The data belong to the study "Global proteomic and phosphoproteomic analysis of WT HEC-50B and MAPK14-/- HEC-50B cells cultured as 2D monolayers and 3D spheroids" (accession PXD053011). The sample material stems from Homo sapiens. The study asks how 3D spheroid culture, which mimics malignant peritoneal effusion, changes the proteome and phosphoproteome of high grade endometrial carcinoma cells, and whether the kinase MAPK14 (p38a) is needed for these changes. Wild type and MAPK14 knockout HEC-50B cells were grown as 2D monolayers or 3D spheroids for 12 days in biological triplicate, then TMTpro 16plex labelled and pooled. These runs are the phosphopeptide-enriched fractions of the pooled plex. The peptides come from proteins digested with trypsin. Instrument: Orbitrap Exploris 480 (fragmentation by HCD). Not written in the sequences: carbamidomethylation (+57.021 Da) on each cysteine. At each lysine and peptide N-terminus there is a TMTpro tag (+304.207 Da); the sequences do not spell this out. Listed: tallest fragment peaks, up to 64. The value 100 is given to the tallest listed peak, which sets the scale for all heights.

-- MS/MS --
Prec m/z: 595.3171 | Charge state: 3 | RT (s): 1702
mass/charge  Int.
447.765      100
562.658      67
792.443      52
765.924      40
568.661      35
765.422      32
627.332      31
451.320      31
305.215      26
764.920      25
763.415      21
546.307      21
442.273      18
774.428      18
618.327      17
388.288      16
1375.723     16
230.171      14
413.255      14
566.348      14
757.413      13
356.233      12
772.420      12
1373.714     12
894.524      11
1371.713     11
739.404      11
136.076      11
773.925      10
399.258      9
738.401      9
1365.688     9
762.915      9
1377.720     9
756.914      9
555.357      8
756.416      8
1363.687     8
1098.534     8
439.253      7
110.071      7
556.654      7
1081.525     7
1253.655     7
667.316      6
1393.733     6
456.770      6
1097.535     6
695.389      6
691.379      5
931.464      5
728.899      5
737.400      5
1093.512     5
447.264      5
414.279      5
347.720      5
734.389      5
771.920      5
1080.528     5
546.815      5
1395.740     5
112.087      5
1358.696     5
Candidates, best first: {"HLRNS(ph)PEDK": "99%"}
Modified residues: phosphorylation on S5
Elemental formula: C61[13C]14H125N18[15N]4O25P
Mass error: +1.1 ppm
Explained intensity: 45%
Cleavages seen: 8 of 8
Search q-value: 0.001
Protein: Eukaryotic translation initiation factor 4E-binding protein 1 (EIF4EBP1, Q13541)
Position in protein: 97-105
Species: Homo sapiens
Peak annotations: 110.071 imm(H); 112.087 imm(R-NH3); 305.215 tag ion; 347.720 b(3)-NH3++; 356.233 b(3)++; 413.255 b(4)++; 414.279 a(1); 442.273 b(1); 447.765 b(5)-H3PO4++; 451.320 y(1); 555.357 b(2); 562.658 prec-H3PO4+++; 566.348 y(2); 618.327 b(8)-H3PO4++; 667.316 b(8)++; 695.389 y(3); 774.428 y(4)-H2O; 792.443 y(4); 894.524 b(5)-H3PO4